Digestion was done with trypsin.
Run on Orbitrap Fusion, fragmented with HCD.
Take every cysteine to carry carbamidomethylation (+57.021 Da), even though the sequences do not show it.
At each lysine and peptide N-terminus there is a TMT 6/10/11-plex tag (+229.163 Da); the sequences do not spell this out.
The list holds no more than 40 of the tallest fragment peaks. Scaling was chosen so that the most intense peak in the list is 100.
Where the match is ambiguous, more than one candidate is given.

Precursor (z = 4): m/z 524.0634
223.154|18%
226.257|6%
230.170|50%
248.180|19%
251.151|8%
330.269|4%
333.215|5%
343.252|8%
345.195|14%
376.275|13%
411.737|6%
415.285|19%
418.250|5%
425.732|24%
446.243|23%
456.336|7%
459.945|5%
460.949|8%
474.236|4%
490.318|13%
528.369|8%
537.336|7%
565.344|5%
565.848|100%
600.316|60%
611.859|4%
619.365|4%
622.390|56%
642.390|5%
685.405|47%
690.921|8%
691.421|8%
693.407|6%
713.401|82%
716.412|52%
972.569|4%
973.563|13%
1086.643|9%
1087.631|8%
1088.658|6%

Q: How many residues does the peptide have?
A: Number of residues: 13.

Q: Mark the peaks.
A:
y1 +K: 376.275
y2 +N: 490.318
y3 +E: 619.365
y4 +P: 716.412
y5++ +K: 537.336
y6++ +G: 565.848
y7++ +I: 622.390
y8++ +H: 690.921
y8+++: 460.949
b1 +D: 345.195
b2 +T: 446.243
b4 +PG: 600.316
b5 +L: 713.401
b6++ +H: 425.732
b9+++ +IGK: 459.945
a2: 418.250
a5: 685.405
int. LH-CO: 223.154
int. LH: 251.151
int. GK: 415.285
int. IGK: 528.369
whole tag: 230.170
y8++ 13C: 691.421

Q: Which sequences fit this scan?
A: DTPGLHIGKPENK
P(correct): 99%

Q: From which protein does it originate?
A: Short/branched chain specific acyl-CoA dehydrogenase, mitochondrial (ACADSB, P45954), residues 240 to 252.

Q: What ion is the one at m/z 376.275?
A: m/z 376.275: y1, the last residue (K), charge 1+.

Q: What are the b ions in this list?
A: b1, b2, b4, b5, b6 and b9.